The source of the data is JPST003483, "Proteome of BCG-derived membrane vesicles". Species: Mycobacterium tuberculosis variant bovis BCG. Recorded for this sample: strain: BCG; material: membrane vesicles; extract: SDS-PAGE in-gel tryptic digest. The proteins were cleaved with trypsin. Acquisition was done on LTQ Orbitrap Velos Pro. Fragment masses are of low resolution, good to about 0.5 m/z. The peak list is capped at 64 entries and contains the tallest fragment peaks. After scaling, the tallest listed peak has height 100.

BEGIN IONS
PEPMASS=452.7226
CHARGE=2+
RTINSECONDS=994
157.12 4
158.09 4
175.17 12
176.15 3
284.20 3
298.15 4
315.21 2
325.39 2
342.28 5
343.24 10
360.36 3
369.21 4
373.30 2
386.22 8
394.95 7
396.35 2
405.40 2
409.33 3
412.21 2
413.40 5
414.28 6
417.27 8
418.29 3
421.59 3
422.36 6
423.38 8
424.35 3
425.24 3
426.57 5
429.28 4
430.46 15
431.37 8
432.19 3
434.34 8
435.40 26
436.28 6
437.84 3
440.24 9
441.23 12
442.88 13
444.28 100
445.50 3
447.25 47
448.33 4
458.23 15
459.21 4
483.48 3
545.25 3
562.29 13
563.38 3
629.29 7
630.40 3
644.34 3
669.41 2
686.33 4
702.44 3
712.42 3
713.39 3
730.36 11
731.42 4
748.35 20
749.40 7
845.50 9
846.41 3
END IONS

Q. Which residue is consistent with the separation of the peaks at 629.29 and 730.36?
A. Delta = 101.07; match: threonine (T) (residue mass 101.05).

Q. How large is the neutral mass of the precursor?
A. By the relation M = (m/z − 1.00728) × 2, M is 903.431 Da.

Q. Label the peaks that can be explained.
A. [(157.12, "y1-H2O"), (175.17, "y1"), (315.21, "a2"), (343.24, "b2"), (373.30, "y3-NH3"), (429.28, "y4-H2O"), (440.24, "b3-H2O"), (441.23, "b3-NH3"), (447.25, "y4"), (448.33, "y4 isotope"), (458.23, "b3"), (459.21, "b3 isotope"), (545.25, "y5-NH3"), (562.29, "y5"), (563.38, "y5 isotope"), (629.29, "b5"), (630.40, "b5 isotope"), (712.42, "b6-H2O"), (730.36, "b6"), (748.35, "y6"), (749.40, "y6 isotope")]

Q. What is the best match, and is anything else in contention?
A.
* RWDGNTR 99%

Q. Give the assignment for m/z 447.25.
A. The peak at m/z 447.25 is assigned to y4, which represents the last 4 residues (GNTR), charge 1+.

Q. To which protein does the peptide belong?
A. Uncharacterized protein (Q7BUC1), residues 157 to 163.

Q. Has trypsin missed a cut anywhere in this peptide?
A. The sequence shows 1: after R1.